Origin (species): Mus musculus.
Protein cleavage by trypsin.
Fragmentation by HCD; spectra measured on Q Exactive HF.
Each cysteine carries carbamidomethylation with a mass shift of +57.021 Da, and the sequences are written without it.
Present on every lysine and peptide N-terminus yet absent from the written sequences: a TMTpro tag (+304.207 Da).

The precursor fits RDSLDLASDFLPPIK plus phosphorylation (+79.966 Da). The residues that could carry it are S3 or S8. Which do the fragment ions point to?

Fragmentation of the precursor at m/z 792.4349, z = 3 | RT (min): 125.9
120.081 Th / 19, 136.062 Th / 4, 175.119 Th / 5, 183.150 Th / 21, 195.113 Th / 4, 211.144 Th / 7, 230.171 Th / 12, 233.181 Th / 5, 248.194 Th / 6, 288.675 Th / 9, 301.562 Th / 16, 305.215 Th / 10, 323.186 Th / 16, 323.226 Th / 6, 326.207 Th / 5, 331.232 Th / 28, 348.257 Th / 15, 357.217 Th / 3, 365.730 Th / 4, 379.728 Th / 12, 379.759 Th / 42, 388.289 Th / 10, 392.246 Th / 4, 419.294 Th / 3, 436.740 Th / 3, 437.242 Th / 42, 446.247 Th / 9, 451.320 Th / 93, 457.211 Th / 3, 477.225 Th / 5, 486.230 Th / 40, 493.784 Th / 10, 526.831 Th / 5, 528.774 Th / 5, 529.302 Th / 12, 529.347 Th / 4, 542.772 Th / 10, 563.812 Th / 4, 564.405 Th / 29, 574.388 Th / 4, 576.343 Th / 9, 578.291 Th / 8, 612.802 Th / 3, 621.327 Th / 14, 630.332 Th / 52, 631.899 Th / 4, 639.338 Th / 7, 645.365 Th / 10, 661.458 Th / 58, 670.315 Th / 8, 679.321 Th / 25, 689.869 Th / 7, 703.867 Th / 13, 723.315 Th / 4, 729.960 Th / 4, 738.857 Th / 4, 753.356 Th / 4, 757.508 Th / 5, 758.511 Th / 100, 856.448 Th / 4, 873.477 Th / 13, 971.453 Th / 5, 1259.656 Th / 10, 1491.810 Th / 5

Fits S3, not S8: b5^2 at 486.230, b6^2 at 542.772 and b7^2 at 578.291. Site assignment: S3 (RDS(ph)LDLASDFLPPIK).

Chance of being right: 0.99
Assignments: 120.081 is imm(F), 183.150 is int. LP-CO, 195.113 is int. PP, 211.144 is int. LP, 288.675 is b2^2, 305.215 is cleaved tag, 323.186 is b3-H3PO4^2, 331.232 is y3^2, 379.728 is b4-H3PO4^2, 379.759 is y4^2, 437.242 is b5-H3PO4^2, 451.320 is y1, 477.225 is b5-H2O^2, 486.230 is b5^2, 493.784 is b6-H3PO4^2, 529.302 is b7-H3PO4^2, 542.772 is b6^2, 564.405 is y2, 576.343 is b2, 578.291 is b7^2, 612.802 is b8-H2O^2, 630.332 is b9-H3PO4^2, 645.365 is b3-H3PO4, 661.458 is y3, 670.315 is b9-H2O^2, 679.321 is b9^2, 703.867 is b10-H3PO4^2, 758.511 is y4, 873.477 is b5-H3PO4, 971.453 is b5, 1259.656 is b9-H3PO4